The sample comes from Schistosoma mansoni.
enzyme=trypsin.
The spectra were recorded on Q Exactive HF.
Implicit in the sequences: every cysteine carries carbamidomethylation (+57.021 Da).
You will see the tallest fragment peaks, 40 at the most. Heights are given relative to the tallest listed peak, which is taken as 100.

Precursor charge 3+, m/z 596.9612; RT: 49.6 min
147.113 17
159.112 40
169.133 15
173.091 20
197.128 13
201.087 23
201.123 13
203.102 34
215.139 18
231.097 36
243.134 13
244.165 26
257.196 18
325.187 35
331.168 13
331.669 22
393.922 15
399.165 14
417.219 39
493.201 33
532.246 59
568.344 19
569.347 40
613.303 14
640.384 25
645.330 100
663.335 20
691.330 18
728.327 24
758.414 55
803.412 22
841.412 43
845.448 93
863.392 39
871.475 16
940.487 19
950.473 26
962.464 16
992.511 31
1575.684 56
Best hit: SVFAEDSLVLDGQSGHK
Estimated confidence: highly likely, 90%
Modifications: none | Precursor mass error: -4.0 ppm | Matched intensity: 13% | Backbone bonds with an ion: 5 of 16 | From protein: Glucosidase II subunit alpha (G4M039) | Stretches of unproven order: S1-L8, G12-H16
Fragment ions: 147.113: y1, 159.112: a2, 613.303: y6, 728.327: y7, 841.412: y8, 940.487: y9
Another precursor seems to contribute: EAFSLIDQNR [z=2] - 201.087: b2, 417.219: y3, 532.246: y4, 645.330: y5, 758.414: y6, 845.448: y7, 992.511: y8